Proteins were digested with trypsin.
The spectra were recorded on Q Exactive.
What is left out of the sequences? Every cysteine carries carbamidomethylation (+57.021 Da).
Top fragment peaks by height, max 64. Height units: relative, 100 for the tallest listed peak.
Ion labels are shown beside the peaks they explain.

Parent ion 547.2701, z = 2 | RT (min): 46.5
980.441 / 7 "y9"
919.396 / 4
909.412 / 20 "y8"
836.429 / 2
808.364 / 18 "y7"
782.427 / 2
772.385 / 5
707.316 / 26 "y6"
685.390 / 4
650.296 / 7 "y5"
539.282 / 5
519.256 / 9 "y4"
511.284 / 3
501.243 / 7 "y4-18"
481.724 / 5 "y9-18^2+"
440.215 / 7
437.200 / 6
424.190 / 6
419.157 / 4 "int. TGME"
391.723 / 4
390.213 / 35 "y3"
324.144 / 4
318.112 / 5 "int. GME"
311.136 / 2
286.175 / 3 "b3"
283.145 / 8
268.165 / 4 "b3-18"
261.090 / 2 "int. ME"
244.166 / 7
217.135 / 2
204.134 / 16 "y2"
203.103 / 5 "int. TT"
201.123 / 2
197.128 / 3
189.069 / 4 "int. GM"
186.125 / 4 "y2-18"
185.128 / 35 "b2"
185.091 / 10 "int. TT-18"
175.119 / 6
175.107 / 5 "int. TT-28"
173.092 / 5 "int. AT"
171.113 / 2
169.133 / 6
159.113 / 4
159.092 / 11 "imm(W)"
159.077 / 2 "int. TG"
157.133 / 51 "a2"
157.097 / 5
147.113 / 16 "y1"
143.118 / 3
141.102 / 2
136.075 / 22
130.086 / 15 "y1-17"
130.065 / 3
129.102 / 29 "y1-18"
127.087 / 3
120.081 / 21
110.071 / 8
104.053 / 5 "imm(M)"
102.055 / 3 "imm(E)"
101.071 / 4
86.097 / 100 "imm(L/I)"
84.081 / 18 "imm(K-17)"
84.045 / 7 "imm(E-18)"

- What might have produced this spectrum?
  LATTGMEWGK
Confidence: very high, 99%